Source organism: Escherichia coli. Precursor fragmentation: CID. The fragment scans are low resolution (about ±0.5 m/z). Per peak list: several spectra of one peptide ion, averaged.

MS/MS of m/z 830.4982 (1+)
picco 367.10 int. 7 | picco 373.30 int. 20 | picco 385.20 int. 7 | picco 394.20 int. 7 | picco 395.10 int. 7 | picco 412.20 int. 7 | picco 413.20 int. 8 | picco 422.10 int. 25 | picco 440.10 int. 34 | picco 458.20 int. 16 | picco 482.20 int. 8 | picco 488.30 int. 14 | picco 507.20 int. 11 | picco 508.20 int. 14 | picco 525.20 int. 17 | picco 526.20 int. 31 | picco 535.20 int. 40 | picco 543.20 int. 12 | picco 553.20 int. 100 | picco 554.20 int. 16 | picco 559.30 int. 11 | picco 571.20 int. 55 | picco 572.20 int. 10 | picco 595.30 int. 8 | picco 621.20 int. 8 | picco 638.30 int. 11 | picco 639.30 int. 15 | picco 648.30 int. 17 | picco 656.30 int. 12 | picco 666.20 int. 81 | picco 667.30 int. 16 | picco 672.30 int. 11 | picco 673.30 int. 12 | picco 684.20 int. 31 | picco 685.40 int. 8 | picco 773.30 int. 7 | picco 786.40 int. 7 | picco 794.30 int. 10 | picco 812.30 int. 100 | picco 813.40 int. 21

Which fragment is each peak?
373.30  y3
440.10  b5-18
458.20  b5
488.30  y4
543.20  a6
553.20  b6-18
554.20  b6-18 isotope
559.30  y5
571.20  b6
572.20  b6 isotope
656.30  a7
666.20  b7-18
667.30  b7-18 isotope
672.30  y6
684.20  b7
812.30  precursor-18

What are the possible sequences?
GTLADILK
Match probability: 0.99

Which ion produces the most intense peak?
The ion b6-18 gives the peak at m/z 553.20; it corresponds to the first 6 residues (GTLADI), charge 1+ after loss of water.